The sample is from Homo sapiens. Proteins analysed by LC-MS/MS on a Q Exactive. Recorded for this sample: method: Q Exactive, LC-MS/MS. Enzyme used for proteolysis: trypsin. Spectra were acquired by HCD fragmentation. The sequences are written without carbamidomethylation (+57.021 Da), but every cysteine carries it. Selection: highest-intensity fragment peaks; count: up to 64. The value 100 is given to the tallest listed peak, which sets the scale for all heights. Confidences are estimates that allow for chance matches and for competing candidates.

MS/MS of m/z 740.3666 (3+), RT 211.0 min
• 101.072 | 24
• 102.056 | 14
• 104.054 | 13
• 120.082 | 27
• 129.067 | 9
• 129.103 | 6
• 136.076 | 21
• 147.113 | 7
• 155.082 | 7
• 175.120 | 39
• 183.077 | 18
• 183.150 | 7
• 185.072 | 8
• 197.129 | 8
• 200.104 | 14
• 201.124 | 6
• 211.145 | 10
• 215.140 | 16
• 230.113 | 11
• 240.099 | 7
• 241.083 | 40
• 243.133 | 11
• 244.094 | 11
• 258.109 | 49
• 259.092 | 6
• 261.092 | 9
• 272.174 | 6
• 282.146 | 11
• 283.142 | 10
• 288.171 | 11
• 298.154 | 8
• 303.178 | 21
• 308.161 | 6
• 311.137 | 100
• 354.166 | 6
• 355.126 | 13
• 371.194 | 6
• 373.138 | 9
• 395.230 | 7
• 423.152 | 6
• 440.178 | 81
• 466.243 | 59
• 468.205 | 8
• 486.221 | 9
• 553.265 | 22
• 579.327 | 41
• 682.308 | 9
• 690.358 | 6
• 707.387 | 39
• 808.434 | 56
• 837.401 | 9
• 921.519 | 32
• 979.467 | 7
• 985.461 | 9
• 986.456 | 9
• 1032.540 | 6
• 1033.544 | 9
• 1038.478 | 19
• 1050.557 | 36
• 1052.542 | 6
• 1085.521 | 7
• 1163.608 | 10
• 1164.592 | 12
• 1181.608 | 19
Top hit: [Gln->pyro-Glu]-QAQELEENLMELTQIYQR
Probability: 99%
PTMs: cyclisation to pyroglutamate on the N-terminus
Elemental formula: C95H151N25O34S
Explained intensity: 81%
Species: Homo sapiens
Measured neutral mass: 2218.078 Da
Residues whose order the peaks leave open: Q1-A2, E7-L9
Fragment assignments:
• 101.072 | 24 (immonium Q)
• 102.056 | 14 (immonium E)
• 104.054 | 13 (immonium M)
• 120.082 | 27 (unknown)
• 129.067 | 9 (unknown)
• 129.103 | 6 (unknown)
• 136.076 | 21 (immonium Y)
• 147.113 | 7 (unknown)
• 155.082 | 7 (a2)
• 175.120 | 39 (y1)
• 183.077 | 18 (b2)
• 183.150 | 7 (unknown)
• 185.072 | 8 (unknown)
• 197.129 | 8 (internal-LT-H2O)
• 200.104 | 14 (internal-AQ)
• 201.124 | 6 (unknown)
• 211.145 | 10 (unknown)
• 215.140 | 16 (internal-LT)
• 230.113 | 11 (internal-TQ)
• 240.099 | 7 (internal-QE-H2O)
• 241.083 | 40 (internal-EE-H2O)
• 243.133 | 11 (internal-EL)
• 244.094 | 11 (internal-EN)
• 258.109 | 49 (internal-QE)
• 259.092 | 6 (internal-EE)
• 261.092 | 9 (internal-ME)
• 272.174 | 6 (unknown)
• 282.146 | 11 (unknown)
• 283.142 | 10 (a3)
• 288.171 | 11 (unknown)
• 298.154 | 8 (unknown)
• 303.178 | 21 (y2)
• 308.161 | 6 (unknown)
• 311.137 | 100 (b3)
• 354.166 | 6 (unknown)
• 355.126 | 13 (internal-EEN-H2O)
• 371.194 | 6 (internal-QEL)
• 373.138 | 9 (internal-EEN)
• 395.230 | 7 (unknown)
• 423.152 | 6 (b4-NH3)
• 440.178 | 81 (b4)
• 466.243 | 59 (y3)
• 468.205 | 8 (unknown)
• 486.221 | 9 (internal-LEEN)
• 553.265 | 22 (b5)
• 579.327 | 41 (y4)
• 682.308 | 9 (b6)
• 690.358 | 6 (y5-NH3)
• 707.387 | 39 (y5)
• 808.434 | 56 (y6)
• 837.401 | 9 (unknown)
• 921.519 | 32 (y7)
• 979.467 | 7 (unknown)
• 985.461 | 9 (unknown)
• 986.456 | 9 (unknown)
• 1032.540 | 6 (unknown)
• 1033.544 | 9 (y8-NH3)
• 1038.478 | 19 (b9)
• 1050.557 | 36 (y8)
• 1052.542 | 6 (unknown)
• 1085.521 | 7 (unknown)
• 1163.608 | 10 (unknown)
• 1164.592 | 12 (unknown)
• 1181.608 | 19 (y9)